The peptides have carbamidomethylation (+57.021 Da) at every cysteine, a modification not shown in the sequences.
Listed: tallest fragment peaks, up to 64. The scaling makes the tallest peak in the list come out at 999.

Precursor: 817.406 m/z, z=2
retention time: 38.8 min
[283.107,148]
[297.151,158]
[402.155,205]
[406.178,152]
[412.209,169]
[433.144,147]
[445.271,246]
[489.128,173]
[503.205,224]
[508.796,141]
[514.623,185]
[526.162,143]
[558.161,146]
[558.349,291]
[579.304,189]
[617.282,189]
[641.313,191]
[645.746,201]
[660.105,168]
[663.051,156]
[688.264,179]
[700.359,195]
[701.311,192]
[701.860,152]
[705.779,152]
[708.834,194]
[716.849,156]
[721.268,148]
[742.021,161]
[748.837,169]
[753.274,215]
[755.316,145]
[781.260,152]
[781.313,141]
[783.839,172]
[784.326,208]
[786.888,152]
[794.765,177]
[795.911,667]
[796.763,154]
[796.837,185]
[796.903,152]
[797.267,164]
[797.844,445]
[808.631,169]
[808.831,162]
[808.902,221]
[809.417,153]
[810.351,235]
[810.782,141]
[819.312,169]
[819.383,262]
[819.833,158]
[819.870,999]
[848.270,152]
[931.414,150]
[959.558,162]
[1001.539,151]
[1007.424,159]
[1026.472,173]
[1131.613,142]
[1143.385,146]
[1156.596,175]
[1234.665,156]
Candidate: TNADTDGMVK[Carbamyl]ILGQK
ID confidence: 35%
Competing matches: nothing close
Precursor neutral mass: 1632.797 Da
Assigned peaks:
402.16  b4
445.27  y4
503.21  b5
508.80  y9²⁺
558.35  y5
808.90  parent-NH3²⁺
959.56  y8
1131.61  y10

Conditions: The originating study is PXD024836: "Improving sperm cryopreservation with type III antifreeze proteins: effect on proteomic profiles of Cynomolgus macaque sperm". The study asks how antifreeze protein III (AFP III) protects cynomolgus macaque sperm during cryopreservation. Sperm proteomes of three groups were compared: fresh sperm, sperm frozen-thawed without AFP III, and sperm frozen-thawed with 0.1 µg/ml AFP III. Experimental condition: organism: Macaca fascicularis; material: sperm. Enzyme: trypsin. The mass spectrometer was timsTOF Pro.